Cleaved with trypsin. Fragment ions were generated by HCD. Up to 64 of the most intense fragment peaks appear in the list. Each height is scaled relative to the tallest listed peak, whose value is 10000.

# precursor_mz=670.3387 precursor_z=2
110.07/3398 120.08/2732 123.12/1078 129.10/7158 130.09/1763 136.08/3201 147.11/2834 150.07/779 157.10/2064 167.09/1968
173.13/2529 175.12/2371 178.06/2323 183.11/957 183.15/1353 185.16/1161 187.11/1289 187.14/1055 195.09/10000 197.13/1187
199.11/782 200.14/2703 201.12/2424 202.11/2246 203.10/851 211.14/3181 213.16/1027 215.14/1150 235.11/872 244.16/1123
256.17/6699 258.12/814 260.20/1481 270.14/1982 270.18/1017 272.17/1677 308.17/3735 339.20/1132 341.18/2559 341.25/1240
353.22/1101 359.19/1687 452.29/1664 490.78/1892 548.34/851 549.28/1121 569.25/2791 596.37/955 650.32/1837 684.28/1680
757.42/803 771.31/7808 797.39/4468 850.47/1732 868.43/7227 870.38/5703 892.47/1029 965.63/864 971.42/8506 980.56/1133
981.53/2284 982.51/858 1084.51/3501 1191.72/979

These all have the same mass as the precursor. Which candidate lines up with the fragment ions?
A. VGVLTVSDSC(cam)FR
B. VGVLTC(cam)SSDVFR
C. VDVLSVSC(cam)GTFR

(A)
Looking at matched b and y ions, we get 9 for A, 6 for B and 1 for C.

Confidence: confident, 99%
Fragment annotation:
| m/z | ion |
|---|---|
| 175.12 | y1 |
| 569.25 | y4 |
| 684.28 | y5 |
| 771.31 | y6 |
| 870.38 | y7 |
| 971.42 | y8 |
| 1084.51 | y9 |
| 157.10 | b2 |
| 256.17 | b3 |
| 452.29 | b5-H2O |
| 129.10 | a2 |
| 270.18 | int GVL |
| 120.08 | Imm-F |
Probably co-isolated: LSSAIAFTYNPR/2 at m/z 670.35, with b2 201.12, y2 272.17, b4 359.19, y4 549.28, y5 650.32, y6 797.39, y7 868.43